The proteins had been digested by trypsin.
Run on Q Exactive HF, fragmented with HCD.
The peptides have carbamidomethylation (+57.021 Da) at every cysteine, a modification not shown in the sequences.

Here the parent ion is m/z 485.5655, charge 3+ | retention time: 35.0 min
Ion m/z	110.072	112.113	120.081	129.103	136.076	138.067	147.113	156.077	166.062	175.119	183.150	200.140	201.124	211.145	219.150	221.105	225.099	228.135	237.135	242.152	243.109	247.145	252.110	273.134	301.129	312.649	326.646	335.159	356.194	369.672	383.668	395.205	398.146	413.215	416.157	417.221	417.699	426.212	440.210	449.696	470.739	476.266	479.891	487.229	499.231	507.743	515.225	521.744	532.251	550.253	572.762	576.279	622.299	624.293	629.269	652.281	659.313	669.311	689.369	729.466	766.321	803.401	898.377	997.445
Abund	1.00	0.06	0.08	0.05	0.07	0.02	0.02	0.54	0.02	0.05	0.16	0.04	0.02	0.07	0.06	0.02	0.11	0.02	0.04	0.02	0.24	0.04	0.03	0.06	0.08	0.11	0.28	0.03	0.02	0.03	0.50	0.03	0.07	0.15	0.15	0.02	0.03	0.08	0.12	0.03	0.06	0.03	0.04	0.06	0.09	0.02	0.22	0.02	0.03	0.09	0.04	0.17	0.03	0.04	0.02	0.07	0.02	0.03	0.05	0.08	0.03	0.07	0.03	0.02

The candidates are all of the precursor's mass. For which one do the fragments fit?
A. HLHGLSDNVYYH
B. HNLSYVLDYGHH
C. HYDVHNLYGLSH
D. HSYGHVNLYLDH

C
Totals of matched b and y ions: 2 for A, 3 for B, 19 for C and 3 for D.

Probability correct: 99%
Assigned peaks:
110.072 immonium H
156.077 y1
383.668 b6^2
326.646 b5^2
243.109 y2
515.225 b4
576.279 y5
413.215 y4
416.157 b3
440.210 b7^2
225.099 y2-18
550.253 b9^2
301.129 b2
652.281 b5
136.076 immonium Y
803.401 y7
398.146 b3-18
487.229 a4
470.739 y8^2
273.134 a2
689.369 y6
479.891 prec-17^3
200.140 internal-NL-28
237.135 internal-VH
624.293 a5
252.110 internal-HN
395.205 y4-18
766.321 b6
356.194 y3
521.744 b8^2
659.313 y11^2
201.124 internal-LS
138.067 y1-18
228.135 internal-NL